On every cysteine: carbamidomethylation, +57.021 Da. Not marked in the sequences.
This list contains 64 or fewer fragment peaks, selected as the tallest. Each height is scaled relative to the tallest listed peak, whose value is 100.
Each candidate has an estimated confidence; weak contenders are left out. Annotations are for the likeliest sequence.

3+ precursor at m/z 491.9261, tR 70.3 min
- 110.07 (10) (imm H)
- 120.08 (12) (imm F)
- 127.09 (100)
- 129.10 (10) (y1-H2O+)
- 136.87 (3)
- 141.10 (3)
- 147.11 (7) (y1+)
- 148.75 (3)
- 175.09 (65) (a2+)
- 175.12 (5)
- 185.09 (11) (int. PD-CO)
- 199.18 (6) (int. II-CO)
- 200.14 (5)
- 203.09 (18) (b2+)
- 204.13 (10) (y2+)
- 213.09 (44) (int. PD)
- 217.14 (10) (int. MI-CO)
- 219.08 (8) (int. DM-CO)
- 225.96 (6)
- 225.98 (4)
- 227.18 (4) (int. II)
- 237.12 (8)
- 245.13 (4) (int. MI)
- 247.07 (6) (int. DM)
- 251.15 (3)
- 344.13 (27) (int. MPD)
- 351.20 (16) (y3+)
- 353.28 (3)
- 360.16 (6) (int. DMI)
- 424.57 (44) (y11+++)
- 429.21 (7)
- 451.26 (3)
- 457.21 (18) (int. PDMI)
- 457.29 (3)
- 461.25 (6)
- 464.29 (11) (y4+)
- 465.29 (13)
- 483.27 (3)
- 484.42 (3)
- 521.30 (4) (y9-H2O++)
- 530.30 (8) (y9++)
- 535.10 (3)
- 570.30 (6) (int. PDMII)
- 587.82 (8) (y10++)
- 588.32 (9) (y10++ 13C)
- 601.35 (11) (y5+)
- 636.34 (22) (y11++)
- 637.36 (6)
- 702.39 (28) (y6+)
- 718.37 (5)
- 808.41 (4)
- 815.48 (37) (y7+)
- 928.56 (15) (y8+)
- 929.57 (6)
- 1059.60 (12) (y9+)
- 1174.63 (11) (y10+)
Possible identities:
1. AMPDMIITHLFGK 0.99
Calculated mass: 1472.7520 Da
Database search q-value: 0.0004

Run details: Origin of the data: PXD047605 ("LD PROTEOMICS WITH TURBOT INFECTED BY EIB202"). Origin (species): Scophthalmus maximus. Protease for the digest: trypsin. Setup: Q Exactive HF, HCD.